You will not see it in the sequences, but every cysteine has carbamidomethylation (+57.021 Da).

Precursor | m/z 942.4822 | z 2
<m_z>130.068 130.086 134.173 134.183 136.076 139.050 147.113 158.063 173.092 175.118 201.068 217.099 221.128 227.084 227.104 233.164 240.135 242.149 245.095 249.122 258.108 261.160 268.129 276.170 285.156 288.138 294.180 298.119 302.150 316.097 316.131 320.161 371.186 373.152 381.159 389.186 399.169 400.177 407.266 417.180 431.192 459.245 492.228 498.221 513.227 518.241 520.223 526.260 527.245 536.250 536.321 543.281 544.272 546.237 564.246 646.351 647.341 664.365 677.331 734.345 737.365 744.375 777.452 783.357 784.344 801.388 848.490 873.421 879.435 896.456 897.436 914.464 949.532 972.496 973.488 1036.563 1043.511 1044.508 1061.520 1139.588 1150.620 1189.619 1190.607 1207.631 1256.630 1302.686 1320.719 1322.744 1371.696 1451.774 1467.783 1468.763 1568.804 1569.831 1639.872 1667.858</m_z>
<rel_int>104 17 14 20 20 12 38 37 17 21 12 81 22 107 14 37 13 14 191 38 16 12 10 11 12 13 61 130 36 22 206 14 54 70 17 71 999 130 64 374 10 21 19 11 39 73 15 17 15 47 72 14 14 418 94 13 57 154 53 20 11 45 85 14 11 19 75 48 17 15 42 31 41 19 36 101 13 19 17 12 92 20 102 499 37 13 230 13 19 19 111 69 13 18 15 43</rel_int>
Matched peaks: 147.113 y1, 294.180 y2, 407.266 y3, 664.365 y5, 777.452 y6, 848.490 y7, 949.532 y8, 1036.563 y9, 1150.620 y10, 1207.631 y11, 1320.719 y12, 1467.783 y13, 1639.872 y15, 158.063 b1, 245.095 b2, 316.131 b3, 417.180 b4, 564.246 b5, 677.331 b6, 734.345 b7, 130.086 y1-NH3, 276.170 y2-H2O, 646.351 y5-H2O, 647.341 y5-NH3, 1189.619 y11-H2O, 1190.607 y11-NH3, 1302.686 y12-H2O, 227.084 b2-H2O, 298.119 b3-H2O, 399.169 b4-H2O, 546.237 b5-H2O, 130.068 a1, 217.099 a2, 288.138 a3, 389.186 a4, 536.250 a5, 173.092 int AT, 221.128 int TF-CO, 233.164 int FI-CO, 242.149 int IQ, 249.122 int TF, 258.108 int QE, 261.160 int FI, 285.156 int IGN, 302.150 int ATF-H2O, 320.161 int ATF
Candidates, best first:
1. [+26.0157]-MSATFIGNSTAIQELFK: 90%
PTMs: an acetaldehyde adduct on the N-terminus | Calculated monoisotopic mass: 1882.9499 Da | Precursor error: -0.0 ppm | Intensity explained: 79% | Backbone bonds with an ion: 15 of 16 | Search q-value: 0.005 | Order not shown by the fragments: Q13-E14

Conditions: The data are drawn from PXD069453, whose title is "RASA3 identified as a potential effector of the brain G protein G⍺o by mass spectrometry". The origin of the sample is Mus musculus. Whole brain lysate pretreated with GDP or GTPγS; anti-Gαo or control IgG crosslinked-bead IP; short SDS-PAGE gel plug, in-gel trypsin digestion; nanoACQUITY UPLC C18, Q Exactive Plus DDA HCD. Experimental condition: material: whole brain lysate immunoprecipitate; treatment: anti-Gαo IP, GDP; dose: 100 µM nucleotide; extract: gel plug in-gel tryptic digest. Protein digestion was performed with trypsin. The measurements used Q Exactive Plus as the mass spectrometer and HCD for fragmentation.